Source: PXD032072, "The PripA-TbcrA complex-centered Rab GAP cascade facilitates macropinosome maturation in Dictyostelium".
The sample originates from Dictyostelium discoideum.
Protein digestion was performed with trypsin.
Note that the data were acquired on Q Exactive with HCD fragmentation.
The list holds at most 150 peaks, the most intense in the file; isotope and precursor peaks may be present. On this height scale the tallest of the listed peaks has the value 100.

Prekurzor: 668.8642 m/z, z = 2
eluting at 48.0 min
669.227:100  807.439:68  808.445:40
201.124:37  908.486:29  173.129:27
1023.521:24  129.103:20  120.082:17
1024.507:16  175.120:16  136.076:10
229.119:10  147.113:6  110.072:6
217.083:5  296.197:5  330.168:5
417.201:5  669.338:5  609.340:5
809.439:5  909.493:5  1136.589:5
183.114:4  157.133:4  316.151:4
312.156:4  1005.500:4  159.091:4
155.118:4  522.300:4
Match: LSLDTPTSTFVR
Confidence: 0.99
Alternative assignments: nothing close
Modified residues: none
Molecular formula: C59H97N15O20
Calculated mass: 1335.7034 Da
Mass error: +7.8 ppm
Explained intensity: 64%
Backbone bonds with an ion: 7 of 11
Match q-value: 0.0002
Protein: Pyruvate kinase (pyk, Q54RF5)
Measured neutral mass: 1335.714 Da
Order not fixed by the main ion series: L1-S2, P6-T7, T9-V11
Peaks accounted for: 807.439: y7 | 808.445: y7 M+1 | 201.124: b2 | 908.486: y8 | 173.129: a2 | 1023.521: y9 | 120.082: F immonium | 175.120: y1 | 229.119: internal LD | 217.083: internal DT | 296.197: b3-H2O | 330.168: internal LDT | 417.201: internal SLDT | 609.340: y5 | 909.493: y8 M+1 | 1136.589: y10 | 183.114: b2-H2O | 316.151: internal SLD | 312.156: internal LDT-H2O | 1005.500: y9-H2O | 522.300: y4